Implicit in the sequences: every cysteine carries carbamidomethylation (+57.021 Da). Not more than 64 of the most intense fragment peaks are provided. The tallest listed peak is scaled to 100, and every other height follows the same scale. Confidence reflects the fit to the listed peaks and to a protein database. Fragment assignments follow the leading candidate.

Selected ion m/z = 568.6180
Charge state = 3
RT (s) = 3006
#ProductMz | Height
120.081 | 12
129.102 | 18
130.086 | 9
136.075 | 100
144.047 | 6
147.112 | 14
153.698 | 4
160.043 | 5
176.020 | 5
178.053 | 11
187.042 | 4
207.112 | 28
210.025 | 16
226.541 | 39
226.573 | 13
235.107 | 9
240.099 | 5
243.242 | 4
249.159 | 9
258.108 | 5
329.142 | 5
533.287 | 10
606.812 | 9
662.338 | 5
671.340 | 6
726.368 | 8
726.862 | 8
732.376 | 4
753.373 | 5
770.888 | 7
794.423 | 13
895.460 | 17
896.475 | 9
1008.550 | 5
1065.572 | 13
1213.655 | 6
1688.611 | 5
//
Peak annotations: y1 +K 147.11, y6 794.42, y7 +T 895.46, y8 +L 1008.55, y9 +G 1065.57, y9^2 533.29, y11^2 +EF 671.34, y13^2 +AQ 770.89, b2 +YA 235.11, y1-H2O 129.10, y1-NH3 130.09, y11-H2O^2 662.34, y12-H2O^2 726.37, y12-NH3^2 726.86, a2 207.11, int QE-H2O 240.10, int QE 258.11, int AQE 329.14, immonium F 120.08, immonium Y 136.08
Match: YAQEFGLTTNRFEK (0.99)
Modified residues: none
Elemental formula: C77H114N20O24
Calculated mass: 1702.8315 Da
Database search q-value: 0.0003
Precursor neutral mass: 1702.832 Da
Residues the ladder does not order: E4-F5, T9-E13

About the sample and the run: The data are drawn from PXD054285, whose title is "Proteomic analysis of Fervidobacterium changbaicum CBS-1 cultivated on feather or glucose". This one is from Fervidobacterium changbaicum. Sample details: strain: CBS-1; genome: CP026721. Peptides were produced with trypsin as the protease. Instrument for these spectra: Orbitrap Exploris 480.